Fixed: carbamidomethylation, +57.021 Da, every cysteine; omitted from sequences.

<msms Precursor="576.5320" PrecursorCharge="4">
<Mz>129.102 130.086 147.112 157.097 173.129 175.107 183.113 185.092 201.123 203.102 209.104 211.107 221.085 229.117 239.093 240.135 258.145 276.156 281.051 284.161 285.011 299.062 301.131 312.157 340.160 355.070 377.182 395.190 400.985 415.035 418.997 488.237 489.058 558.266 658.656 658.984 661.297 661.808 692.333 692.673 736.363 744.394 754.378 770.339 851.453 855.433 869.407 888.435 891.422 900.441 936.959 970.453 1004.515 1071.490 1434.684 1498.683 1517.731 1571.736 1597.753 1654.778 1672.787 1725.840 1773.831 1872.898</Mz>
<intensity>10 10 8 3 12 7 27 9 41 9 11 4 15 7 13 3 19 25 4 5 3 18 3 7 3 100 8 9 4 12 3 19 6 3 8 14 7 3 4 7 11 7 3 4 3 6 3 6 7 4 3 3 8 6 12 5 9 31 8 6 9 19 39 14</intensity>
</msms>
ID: EVTTVTTHIDSDIM(ox)QKPDEK (confidence 99%)
Mods: oxidation on M14
Mass error: -0.4 ppm
Intensity explained: 48%
Backbone bonds with an ion: 14 of 19
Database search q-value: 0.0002
Protein: Nesprin-1-like isoform X1 (LOC113497210, A0A7E5VVT2)
Protein positions: 12904-12923
Stretches of unproven order: E1-V2, D10-D12, Q15-K16, P17-D18
Identified fragments: 201.123 -> a2 | 1773.831 -> y15 | 1571.736 -> y13 | 276.156 -> y2 | 488.237 -> y4 | 258.145 -> y2-H2O | 1872.898 -> y16 | 1434.684 -> y12 | 129.102 -> y1-H2O | 130.086 -> y1-NH3 | 203.102 -> int TT | 1672.787 -> y14 | 185.092 -> int TT-H2O | 147.112 -> y1 | 1004.515 -> y8 | 658.656 -> y17 3+ | 312.157 -> b3-H2O | 744.394 -> y6 | 692.673 -> y18 3+ M+1 | 175.107 -> int TT-CO | 661.297 -> y11 2+ | 229.117 -> b2 | 891.422 -> y7 | 1654.778 -> y14-H2O | 692.333 -> y18 3+ | 211.107 -> b2-H2O | 558.266 -> y14 3+ | 936.959 -> y16 2+ | 340.160 -> int TTH

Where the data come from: Organisms in this study: Spodoptera frugiperda and Trichoplusia ni. Conditions of this sample: strain: High Five; material: cells; extract: tryptic peptides, high pH reversed-phase prefractionated; method: MaxQuant Andromeda peak list, HCD FTMS. The proteins were cleaved with trypsin. Where isotope peaks gave a fragment's charge, it was converted to its singly charged m/z.